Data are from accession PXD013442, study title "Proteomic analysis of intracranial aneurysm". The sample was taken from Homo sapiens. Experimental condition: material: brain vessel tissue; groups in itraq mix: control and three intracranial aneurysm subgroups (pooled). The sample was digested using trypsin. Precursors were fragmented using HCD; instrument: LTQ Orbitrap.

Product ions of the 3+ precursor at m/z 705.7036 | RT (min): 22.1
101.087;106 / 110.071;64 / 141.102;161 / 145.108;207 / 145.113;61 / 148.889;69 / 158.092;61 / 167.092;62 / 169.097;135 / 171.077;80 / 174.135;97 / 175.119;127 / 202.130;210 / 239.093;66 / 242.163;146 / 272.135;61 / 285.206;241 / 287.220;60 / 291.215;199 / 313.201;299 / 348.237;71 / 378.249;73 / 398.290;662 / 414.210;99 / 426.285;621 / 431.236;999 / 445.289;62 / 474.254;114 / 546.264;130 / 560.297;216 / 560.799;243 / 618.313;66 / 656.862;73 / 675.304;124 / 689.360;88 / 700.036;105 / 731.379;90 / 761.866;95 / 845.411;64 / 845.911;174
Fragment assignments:
ion	m/z
internal-PA-CO	141.102
whole tag	145.108
y1-NH3	158.092
internal-PA	169.097
y1	175.119
b1	242.163
y2-NH3	272.135
a2	285.206
b2	313.201
a3	398.290
y4-NH3	414.210
b3	426.285
y4	431.236
internal-TAK[iTRAQ4plex]	445.289
y7 2+	474.254
y5	546.264
y9 2+	560.297
y9 2+ 13C	560.799
y6	675.304
y15 2+	845.411
Possible identities:
* [iTRAQ4plex]-PALPAGTEDTAK[iTRAQ4plex]EDAANR (confidence 99%)
Share of listed intensity explained: 71%
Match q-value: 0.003
Stretches of unproven order: P4-D9, T10-A11, A15-N17